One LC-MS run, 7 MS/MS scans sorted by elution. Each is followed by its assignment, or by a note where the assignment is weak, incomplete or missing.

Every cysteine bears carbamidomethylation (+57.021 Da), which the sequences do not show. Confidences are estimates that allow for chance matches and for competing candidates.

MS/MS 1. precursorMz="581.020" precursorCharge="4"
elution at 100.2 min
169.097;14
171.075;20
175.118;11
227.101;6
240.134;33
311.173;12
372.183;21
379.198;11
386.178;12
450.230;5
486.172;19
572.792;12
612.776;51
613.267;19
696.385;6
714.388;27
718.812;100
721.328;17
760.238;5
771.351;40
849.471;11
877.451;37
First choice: SAFGRDHLPDDRSVDMCVSR isolated at M+1 90%
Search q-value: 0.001
Measured neutral mass: 2320.051 Da (M+1 peak)
What each peak is:
y1	175.12
b7^2	386.18
y10^2	612.78
y12^2	718.81
y18^3	721.33
b7	771.35

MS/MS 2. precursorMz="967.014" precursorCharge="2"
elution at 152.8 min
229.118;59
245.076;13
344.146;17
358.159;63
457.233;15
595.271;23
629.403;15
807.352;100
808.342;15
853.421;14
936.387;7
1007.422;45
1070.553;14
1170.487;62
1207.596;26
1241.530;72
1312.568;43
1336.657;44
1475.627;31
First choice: LLAQAVEHDNPDLVLER isolated at M+1 90%
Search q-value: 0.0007
Measured neutral mass: 1932.013 Da (M+1 peak)
What each peak is:
y5	629.40
y15^2	853.42
y9	1070.55
y10	1207.60
y11	1336.66

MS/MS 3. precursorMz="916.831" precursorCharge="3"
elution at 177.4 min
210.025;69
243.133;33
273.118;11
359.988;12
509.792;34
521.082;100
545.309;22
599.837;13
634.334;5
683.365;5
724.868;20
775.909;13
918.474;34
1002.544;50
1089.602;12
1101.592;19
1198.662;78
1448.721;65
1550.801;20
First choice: RLHLVDLNGAFEGQPVN(deam)GEVVTAIAK 45%
Measured neutral mass: 2747.471 Da
What each peak is:
b9^2	509.79
b10^2	545.31
y12^2	599.84
b12^2	683.37
b14^2	775.91
y10	1002.54
b10	1089.60
y12	1198.66
b14	1550.80

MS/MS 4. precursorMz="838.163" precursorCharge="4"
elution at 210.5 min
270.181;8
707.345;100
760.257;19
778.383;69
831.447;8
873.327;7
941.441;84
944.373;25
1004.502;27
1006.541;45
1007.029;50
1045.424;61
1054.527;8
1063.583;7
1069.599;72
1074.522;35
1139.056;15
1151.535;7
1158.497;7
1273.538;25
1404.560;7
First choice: IKTPESVDLSVTHELDDQWTLYAGSTWTR isolated at M+1 60%
Measured neutral mass: 3348.623 Da (M+1 peak)
What each peak is:
y6	707.35
y7	778.38
y8	941.44
b18^2	1004.50
y9	1054.53
b20-H2O^2	1139.06

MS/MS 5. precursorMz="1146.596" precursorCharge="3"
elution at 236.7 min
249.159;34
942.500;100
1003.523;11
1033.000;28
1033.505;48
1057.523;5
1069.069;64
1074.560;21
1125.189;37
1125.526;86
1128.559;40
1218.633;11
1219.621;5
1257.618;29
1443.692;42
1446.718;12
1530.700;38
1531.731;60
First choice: IYPKTDIAGHIIGDPITVSWEADPYFLGAFK isolated at M+3 60%
Measured neutral mass: 3436.766 Da (M+3 peak)
What each peak is:
a2	249.16
y8	942.50
y9	1057.52
y10	1128.56
y11	1257.62
y12	1443.69
y13	1530.70

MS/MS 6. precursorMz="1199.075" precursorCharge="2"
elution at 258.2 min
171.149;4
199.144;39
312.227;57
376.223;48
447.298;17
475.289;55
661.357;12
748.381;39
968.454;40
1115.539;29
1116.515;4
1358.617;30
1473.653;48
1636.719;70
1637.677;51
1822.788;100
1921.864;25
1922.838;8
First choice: VVLYVWYDNEFGYSCQVVR isolated at M+1 99%
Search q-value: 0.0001
Measured neutral mass: 2396.135 Da (M+1 peak)
What each peak is:
a2	171.15
b2	199.14
b3	312.23
VLY internal	376.22
a4	447.30
b4	475.29
y5	661.36
y6	748.38
y8	968.45
y9	1115.54
y11	1358.62
y12	1473.65
y13	1636.72
y14	1822.79
y15	1921.86

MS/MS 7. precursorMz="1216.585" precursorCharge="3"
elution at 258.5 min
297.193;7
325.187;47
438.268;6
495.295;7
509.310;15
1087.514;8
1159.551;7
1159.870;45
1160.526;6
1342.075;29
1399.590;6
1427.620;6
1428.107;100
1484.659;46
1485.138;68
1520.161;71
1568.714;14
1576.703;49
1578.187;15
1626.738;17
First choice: GLPGAVIALGDSSYGDTYCGGGEQ(deam)MRELFAELGVR isolated at M+1 60%
Measured neutral mass: 3646.733 Da (M+1 peak)
What each peak is:
a4	297.19
b4	325.19
PGAVI internal	438.27
b6	495.30
y19^2	1087.51
y24^2	1342.08
y25^2	1399.59
y26^2	1428.11
y27^2	1484.66
y28^2	1520.16
y29^2	1576.70

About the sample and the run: Derived from Pseudomonas putida KT2440. Experimental condition: strain: PaW85 (KT2440 isogenic); material: whole cells; genotype: rluA deletion; medium: M9 glucose + casamino acids; time: mid-log phase. Digestion enzyme: trypsin. MS/MS acquired on LTQ Orbitrap XL.